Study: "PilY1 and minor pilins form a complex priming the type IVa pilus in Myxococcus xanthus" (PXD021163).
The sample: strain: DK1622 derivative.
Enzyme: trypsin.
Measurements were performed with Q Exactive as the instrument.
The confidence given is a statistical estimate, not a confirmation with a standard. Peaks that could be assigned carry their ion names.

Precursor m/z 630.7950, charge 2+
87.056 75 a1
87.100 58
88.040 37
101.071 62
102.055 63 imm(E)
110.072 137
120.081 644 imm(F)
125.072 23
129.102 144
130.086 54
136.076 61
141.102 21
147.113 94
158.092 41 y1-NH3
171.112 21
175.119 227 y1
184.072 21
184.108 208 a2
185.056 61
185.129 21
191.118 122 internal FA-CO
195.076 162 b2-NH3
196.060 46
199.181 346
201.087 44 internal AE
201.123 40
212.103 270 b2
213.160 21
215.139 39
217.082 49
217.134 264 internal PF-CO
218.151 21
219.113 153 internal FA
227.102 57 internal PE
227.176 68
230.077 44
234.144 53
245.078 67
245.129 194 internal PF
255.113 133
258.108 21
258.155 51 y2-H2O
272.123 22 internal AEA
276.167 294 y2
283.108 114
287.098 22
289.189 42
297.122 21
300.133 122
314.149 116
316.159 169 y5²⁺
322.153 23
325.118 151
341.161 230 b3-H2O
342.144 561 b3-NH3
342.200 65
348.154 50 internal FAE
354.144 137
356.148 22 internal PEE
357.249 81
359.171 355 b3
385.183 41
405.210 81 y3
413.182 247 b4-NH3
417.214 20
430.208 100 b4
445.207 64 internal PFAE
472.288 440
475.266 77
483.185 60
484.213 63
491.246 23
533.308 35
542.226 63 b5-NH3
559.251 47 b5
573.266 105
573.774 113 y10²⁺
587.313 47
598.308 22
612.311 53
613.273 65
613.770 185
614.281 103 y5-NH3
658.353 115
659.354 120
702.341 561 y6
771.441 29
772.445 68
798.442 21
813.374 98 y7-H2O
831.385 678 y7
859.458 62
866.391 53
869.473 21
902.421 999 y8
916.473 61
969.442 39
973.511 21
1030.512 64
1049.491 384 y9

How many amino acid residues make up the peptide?
11 residues long.

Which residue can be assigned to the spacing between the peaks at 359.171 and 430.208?
Observed 71.037, residue mass 71.037, matched to alanine (A).

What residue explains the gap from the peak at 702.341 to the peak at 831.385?
Spacing 129.044 -> glutamate (E), residue mass 129.043.

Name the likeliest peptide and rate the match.
NPFAEAPEETR [0.99]

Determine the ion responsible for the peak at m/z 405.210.
That peak, m/z 405.210, is y3: the last 3 residues (ETR), charge 1+.

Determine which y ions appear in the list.
y1, y2, y3, y5, y6, y7, y8, y9 and y10.

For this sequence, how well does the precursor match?
Error -2.2 ppm vs. calculated m/z 630.7964.